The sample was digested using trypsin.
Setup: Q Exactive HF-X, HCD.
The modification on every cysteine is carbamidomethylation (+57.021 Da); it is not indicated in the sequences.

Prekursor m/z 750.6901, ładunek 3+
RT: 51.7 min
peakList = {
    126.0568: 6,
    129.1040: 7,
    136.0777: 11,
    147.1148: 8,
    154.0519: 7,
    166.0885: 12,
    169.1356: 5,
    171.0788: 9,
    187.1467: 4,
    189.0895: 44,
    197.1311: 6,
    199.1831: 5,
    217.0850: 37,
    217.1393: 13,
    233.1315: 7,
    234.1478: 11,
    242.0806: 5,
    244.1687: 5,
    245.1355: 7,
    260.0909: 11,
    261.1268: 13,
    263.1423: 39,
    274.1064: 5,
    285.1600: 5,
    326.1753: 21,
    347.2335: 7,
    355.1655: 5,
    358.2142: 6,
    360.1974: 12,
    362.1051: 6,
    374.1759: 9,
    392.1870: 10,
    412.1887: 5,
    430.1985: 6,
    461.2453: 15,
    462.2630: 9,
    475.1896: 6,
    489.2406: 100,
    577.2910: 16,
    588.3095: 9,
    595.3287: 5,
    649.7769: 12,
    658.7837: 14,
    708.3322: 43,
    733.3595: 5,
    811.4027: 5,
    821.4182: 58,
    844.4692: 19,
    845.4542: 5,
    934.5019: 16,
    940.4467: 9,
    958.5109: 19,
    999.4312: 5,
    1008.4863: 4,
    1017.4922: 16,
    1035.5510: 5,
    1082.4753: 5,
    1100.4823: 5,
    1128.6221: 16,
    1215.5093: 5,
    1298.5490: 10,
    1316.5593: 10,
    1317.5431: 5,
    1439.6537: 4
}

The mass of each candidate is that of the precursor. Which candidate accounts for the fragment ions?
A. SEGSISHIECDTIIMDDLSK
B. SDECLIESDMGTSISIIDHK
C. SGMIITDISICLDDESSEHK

A. Matched b and y fragment ions: 19 for A, 1 for B and 1 for C.

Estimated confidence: 99%
Interpreted peaks: {"y1-H2O": 129.1040, "y1": 147.1148, "a2": 189.0895, "b2": 217.0850, "internal IM-CO": 217.1393, "y2": 234.1478, "internal IM": 245.1355, "b3": 274.1064, "y3": 347.2335, "internal MDD": 362.1051, "y4": 462.2630, "internal IMDD": 475.1896, "y5": 577.2910, "b12-H2O 2+": 649.7769, "b12 2+": 658.7837, "y6": 708.3322, "b8": 811.4027, "y7": 821.4182, "y8": 934.5019, "b9": 940.4467, "y18-H2O 2+": 1008.4863, "y18 2+": 1017.4922, "y9": 1035.5510, "b10-H2O": 1082.4753, "b10": 1100.4823, "b11": 1215.5093, "b12-H2O": 1298.5490, "b12": 1316.5593, "y12": 1439.6537}